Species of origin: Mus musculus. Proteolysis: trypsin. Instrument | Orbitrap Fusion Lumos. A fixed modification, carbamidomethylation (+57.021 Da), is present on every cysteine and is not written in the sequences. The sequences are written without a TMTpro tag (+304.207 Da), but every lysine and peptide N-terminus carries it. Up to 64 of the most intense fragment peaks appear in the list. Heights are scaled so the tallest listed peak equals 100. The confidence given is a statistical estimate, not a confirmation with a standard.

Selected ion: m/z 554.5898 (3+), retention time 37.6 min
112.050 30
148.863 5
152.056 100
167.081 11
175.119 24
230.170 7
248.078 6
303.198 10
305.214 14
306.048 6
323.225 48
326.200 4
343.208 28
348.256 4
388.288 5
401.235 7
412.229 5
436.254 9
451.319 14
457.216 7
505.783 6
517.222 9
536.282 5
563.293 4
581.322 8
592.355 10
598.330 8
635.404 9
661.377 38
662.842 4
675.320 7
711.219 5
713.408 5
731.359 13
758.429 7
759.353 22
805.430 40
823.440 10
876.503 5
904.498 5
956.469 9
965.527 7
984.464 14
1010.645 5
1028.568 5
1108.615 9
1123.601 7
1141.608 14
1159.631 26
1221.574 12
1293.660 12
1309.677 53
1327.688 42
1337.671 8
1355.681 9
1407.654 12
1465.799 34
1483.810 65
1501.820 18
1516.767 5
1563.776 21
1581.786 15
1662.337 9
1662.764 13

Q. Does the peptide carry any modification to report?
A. Yes, the following: phosphorylation on S3 and phosphorylation on S8.

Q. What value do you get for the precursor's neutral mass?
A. The expression (m/z − 1.00728) × 3 evaluates to 1660.748 Da.

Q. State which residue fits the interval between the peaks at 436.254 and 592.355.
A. The step is 156.101; arginine (R) has residue mass 156.101 and matches it.

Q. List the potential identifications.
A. MRS[+79.9663]PQPAS[+79.9663]PAR
P(correct): 0.99
Close rivals: none in contention

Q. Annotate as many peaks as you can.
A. y1 (175.12), y3 (343.21), b1 (436.25), b2 (592.36), b3 (759.35), b5 (984.46), y4-H3PO4 (412.23), y8-H3PO4 (805.43), b3-H3PO4 (661.38), b4-H3PO4 (758.43), b8-H3PO4 (1221.57), a3 (731.36), a5 (956.47), tag ion (305.21)

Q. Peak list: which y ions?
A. y1 and y3.

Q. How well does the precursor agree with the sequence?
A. The m/z calculates to 554.5900, so the error is -0.4 ppm.